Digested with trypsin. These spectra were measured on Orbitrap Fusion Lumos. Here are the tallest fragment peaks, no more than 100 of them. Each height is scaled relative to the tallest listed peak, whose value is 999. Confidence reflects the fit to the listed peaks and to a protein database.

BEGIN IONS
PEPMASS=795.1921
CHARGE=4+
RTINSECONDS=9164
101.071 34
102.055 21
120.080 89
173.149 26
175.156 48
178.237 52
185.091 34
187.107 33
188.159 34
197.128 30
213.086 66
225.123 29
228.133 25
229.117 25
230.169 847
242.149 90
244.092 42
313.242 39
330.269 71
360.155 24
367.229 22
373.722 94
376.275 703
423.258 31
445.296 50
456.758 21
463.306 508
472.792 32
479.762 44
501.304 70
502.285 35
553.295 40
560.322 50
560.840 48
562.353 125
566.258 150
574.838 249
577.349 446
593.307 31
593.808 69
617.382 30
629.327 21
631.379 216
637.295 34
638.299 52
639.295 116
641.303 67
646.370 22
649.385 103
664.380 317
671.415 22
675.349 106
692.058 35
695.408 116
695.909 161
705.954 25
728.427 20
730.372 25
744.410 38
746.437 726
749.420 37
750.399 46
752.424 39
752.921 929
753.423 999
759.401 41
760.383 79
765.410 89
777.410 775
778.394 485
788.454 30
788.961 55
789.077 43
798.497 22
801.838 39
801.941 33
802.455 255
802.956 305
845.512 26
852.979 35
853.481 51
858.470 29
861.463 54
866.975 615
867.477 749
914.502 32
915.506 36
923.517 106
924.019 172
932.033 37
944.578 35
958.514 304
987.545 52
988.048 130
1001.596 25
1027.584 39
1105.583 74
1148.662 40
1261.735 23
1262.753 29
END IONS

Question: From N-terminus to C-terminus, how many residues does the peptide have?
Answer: It contains 21 residues.

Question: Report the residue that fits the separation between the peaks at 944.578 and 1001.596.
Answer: The peaks are 57.018 apart, matching glycine (G) with residue mass 57.021.

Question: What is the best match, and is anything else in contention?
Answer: (tmt)-K(tmt)EEVGFLQDVELQVFPDPSWK(tmt)
Confidence: 99%

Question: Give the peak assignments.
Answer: 101.071 = Q immonium | 102.055 = E immonium | 120.080 = F immonium | 230.169 = whole tag | 360.155 = FPD internal | 373.722 = y4^2 | 376.275 = y1 | 423.258 = b3^2 | 472.792 = b4^2 | 479.762 = y6^2 | 501.304 = b5^2 | 553.295 = y7^2 | 562.353 = y2 | 574.838 = b6^2 | 631.379 = b7^2 | 649.385 = y3 | 695.408 = b8^2 | 695.909 = b8^2+i | 728.427 = y4-H2O | 744.410 = b9-NH3^2 | 746.437 = y4 | 752.921 = b9^2 | 753.423 = b9^2+i | 802.455 = b10^2 | 802.956 = b10^2+i | 845.512 = b3 | 858.470 = b11-NH3^2 | 861.463 = y5 | 866.975 = b11^2 | 867.477 = b11^2+i | 923.517 = b12^2 | 924.019 = b12^2+i | 944.578 = b4 | 958.514 = y6 | 987.545 = b13^2 | 1001.596 = b5 | 1105.583 = y7 | 1148.662 = b6

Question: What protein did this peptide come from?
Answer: Glucosylceramidase beta 3 (gene/pseudogene) (GBA3, A0ABI7ZG03), residues 321 to 341.

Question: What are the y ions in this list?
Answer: y1, y2, y3, y4, y5, y6 and y7.

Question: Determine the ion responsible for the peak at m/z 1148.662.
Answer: m/z 1148.662 is b6: the first 6 residues (KEEVGF), charge 1+.